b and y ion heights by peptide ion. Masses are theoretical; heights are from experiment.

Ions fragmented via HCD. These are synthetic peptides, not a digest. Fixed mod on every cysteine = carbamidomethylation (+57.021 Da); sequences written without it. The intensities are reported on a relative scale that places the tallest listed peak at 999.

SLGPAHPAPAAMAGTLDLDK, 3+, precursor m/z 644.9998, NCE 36
147.113 240 y1
201.123 370 b2
258.145 60 b3
262.140 390 y2
352.695 20 y6++
355.198 20 b4
366.195 40 b8++
375.224 410 y3
414.722 40 b9++
426.235 20 b5
450.240 60 b10++
485.759 150 b11++
490.251 380 y4
551.279 40 b12++
563.294 440 b6
603.335 240 y5
615.308 60 b14++
660.346 60 b7
704.383 230 y6
731.383 320 b8
754.382 20 y15++
761.404 909 y7
832.441 749 y8
866.938 50 y18++
899.473 360 b10
923.480 70 y19++
963.482 190 y9
970.510 999 b11
1034.519 80 y10
1101.551 100 b12
1105.556 40 y11
1202.609 130 y12
1273.646 30 y13
1370.698 150 y14

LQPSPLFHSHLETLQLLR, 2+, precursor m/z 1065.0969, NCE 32
175.119 110 y1
242.150 300 b2
288.203 30 y2
339.203 20 b3
401.287 30 y3
426.235 20 b4
529.346 40 y4
605.351 30 y10++
642.430 40 y5
673.881 80 y11++
743.477 80 y6
747.415 90 y12++
783.440 20 b7
803.957 20 y13++
852.483 529 y14++
872.520 110 y7
895.999 70 y15++
920.499 40 b8
921.499 20 b16++
944.526 999 y16++
985.604 110 y8
1007.531 20 b9
1122.663 170 y9
1144.590 20 b10
1209.695 360 y10
1346.754 340 y11
1493.822 110 y12
1606.906 20 y13
1703.959 140 y14
1790.991 40 y15
1888.044 160 y16
1955.075 20 b17

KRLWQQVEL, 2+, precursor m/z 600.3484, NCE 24
132.102 20 y1
261.145 80 y2
285.203 20 b2
360.213 50 y3
398.287 10 b3
420.746 100 b6++
470.280 450 b7++
488.271 30 y4
534.801 999 b8++
584.367 60 b4
616.330 20 y5
712.425 100 b5
840.484 130 b6
939.552 260 b7
1068.595 40 b8
1071.595 20 y8

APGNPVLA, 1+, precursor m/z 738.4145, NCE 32
169.097 120 b2
203.139 150 y2
226.119 50 b3
302.207 30 y3
340.162 999 b4
399.260 639 y4
437.214 150 b5
513.303 30 y5
536.283 559 b6
649.367 300 b7
667.377 160 y7

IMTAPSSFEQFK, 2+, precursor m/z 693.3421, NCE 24
147.113 10 y1
245.132 280 b2
294.181 20 y2
346.180 190 b3
417.217 90 b4
422.240 20 y3
485.237 370 y8++
520.756 70 y9++
551.282 10 y4
571.280 30 y10++
636.800 40 y11++
698.351 20 y5
785.383 30 y6
872.415 30 y7
969.468 999 y8
1040.505 170 y9
1141.552 549 y10
1272.593 40 y11